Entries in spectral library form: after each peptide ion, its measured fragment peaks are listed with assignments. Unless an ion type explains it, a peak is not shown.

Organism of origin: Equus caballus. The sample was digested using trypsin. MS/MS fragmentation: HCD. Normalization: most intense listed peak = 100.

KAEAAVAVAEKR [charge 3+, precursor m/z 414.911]
[
| 175.1192 | 100.0 | = y1,
| 303.2129 | 23.5 | = y2,
| 471.2573 | 23.7 | = b5,
| 503.2929 | 60.9 | = y4,
| 602.3622 | 20.4 | = y5,
| 673.3965 | 18.1 | = y6
]
Confidence in the match: 99%

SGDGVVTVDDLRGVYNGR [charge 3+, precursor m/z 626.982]
[
| 145.0608 | 28.8 | = b2,
| 158.0930 | 8.2 | = y1-NH3,
| 173.0558 | 5.1 | = int(GD),
| 173.1284 | 52.9 | = int(VT-CO),
| 175.1192 | 26.1 | = y1,
| 183.1135 | 10.9 | = int(VT-H2O),
| 201.1234 | 28.7 | = int(VT),
| 230.0771 | 5.7 | = int(GDG),
| 260.0875 | 19.3 | = b3,
| 299.0986 | 13.2 | = b4-H2O,
| 317.1093 | 18.1 | = b4,
| 388.1831 | 21.2 | = a5,
| 398.1681 | 4.2 | = b5-H2O,
| 416.1808 | 6.1 | = b5,
| 431.1759 | 4.1 | = int(TVDD),
| 467.7643 | 100.0 | = y8^2,
| 509.2551 | 5.4 | = y4,
| 525.2796 | 27.5 | = y9^2,
| 632.3226 | 6.8 | = y11^2,
| 665.3348 | 28.1 | = y6,
| 682.8495 | 48.2 | = y12^2,
| 732.3860 | 83.1 | = y13^2,
| 781.9141 | 6.0 | = y14^2,
| 810.4325 | 12.9 | = y15^2,
| 810.9329 | 15.3 | = y15^2 M+1,
| 917.4966 | 4.7 | = y8-NH3,
| 1147.5516 | 12.2 | = y10-NH3
]
Confidence in the match: 99%

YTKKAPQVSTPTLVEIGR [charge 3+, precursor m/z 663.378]
[
| 158.0924 | 5.2 | = y1-NH3,
| 171.1127 | 10.6 | = int(IG),
| 175.1192 | 9.4 | = y1,
| 181.0972 | 5.6 | = int(TP-H2O),
| 199.1078 | 9.8 | = int(TP),
| 215.1133 | 2.6 | = y2-NH3,
| 226.1184 | 19.5 | = int(PQ),
| 237.1234 | 18.5 | = a2,
| 265.1180 | 3.2 | = b2,
| 294.1813 | 4.1 | = int(PTL-H2O),
| 312.1902 | 3.2 | = int(PTL),
| 325.1875 | 5.7 | = int(PQV),
| 345.2239 | 21.7 | = y3,
| 442.7643 | 12.8 | = y8^2,
| 474.2662 | 17.4 | = y4,
| 540.3048 | 5.6 | = int(PTLVE),
| 573.3357 | 27.7 | = y5,
| 592.3465 | 10.9 | = b5,
| 686.4199 | 25.3 | = y6,
| 769.4496 | 3.0 | = y7-H2O,
| 787.4678 | 28.1 | = y7,
| 800.4315 | 3.1 | = b7-NH3,
| 866.5131 | 4.8 | = y8-H2O,
| 884.5193 | 100.0 | = y8,
| 985.5710 | 13.4 | = y9,
| 1072.5996 | 21.3 | = y10
]
Confidence in the match: 99%

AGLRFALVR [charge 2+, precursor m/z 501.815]
[
| 143.1177 | 16.6 | = int(GL-CO),
| 157.1082 | 6.1 | = y1-H2O,
| 157.1331 | 6.9 | = int(AL-CO),
| 158.0921 | 27.1 | = y1-NH3,
| 171.1126 | 7.4 | = int(GL),
| 175.1187 | 100.0 | = y1,
| 185.1287 | 4.6 | = int(AL),
| 185.1647 | 10.3 | = int(LV-CO),
| 213.1596 | 4.9 | = int(LV),
| 242.1490 | 4.6 | = b3,
| 257.1618 | 8.9 | = y2-NH3,
| 274.1862 | 5.9 | = y2,
| 372.7290 | 3.7 | = y6-NH3^2,
| 381.2255 | 4.8 | = b4-NH3,
| 387.2714 | 6.2 | = y3,
| 398.2512 | 8.7 | = b4,
| 429.2713 | 2.0 | = y7-NH3^2,
| 458.3091 | 15.6 | = y4,
| 492.8063 | 2.0 | = p-H2O^2,
| 493.3044 | 12.7 | = p-NH3^2,
| 528.2916 | 2.5 | = b5-NH3,
| 545.3139 | 8.3 | = b5,
| 588.3605 | 6.5 | = a6,
| 599.3243 | 4.6 | = b6-NH3,
| 605.3780 | 38.1 | = y5,
| 616.3580 | 19.9 | = b6,
| 701.4474 | 20.0 | = a7,
| 729.4415 | 38.8 | = b7,
| 744.4522 | 22.9 | = y6-NH3,
| 800.5152 | 21.0 | = a8,
| 828.5077 | 13.5 | = b8,
| 857.5348 | 4.9 | = y7-NH3,
| 914.5626 | 10.1 | = y8-NH3
]
Confidence in the match: 99%

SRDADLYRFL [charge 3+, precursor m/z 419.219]
[
| 180.0873 | 2.1 | = b3^2,
| 227.1136 | 15.0 | = b2-NH3,
| 244.1405 | 6.9 | = b2,
| 279.1703 | 6.1 | = y2,
| 342.1390 | 5.2 | = b3-NH3,
| 359.1666 | 26.2 | = b3,
| 402.2091 | 9.1 | = a4,
| 430.2045 | 18.2 | = b4,
| 433.2567 | 2.9 | = int(LYR),
| 435.2705 | 33.0 | = y3,
| 467.2419 | 2.8 | = int(YRF),
| 480.2388 | 3.0 | = b8-H2O^2,
| 489.2423 | 6.7 | = b8^2,
| 527.2208 | 2.1 | = b5-H2O,
| 528.2087 | 2.8 | = b5-NH3,
| 545.2308 | 100.0 | = b5,
| 598.3341 | 72.3 | = y4,
| 640.3063 | 1.2 | = b6-H2O,
| 658.3135 | 7.3 | = b6,
| 711.4188 | 10.9 | = y5
]
Confidence in the match: 99%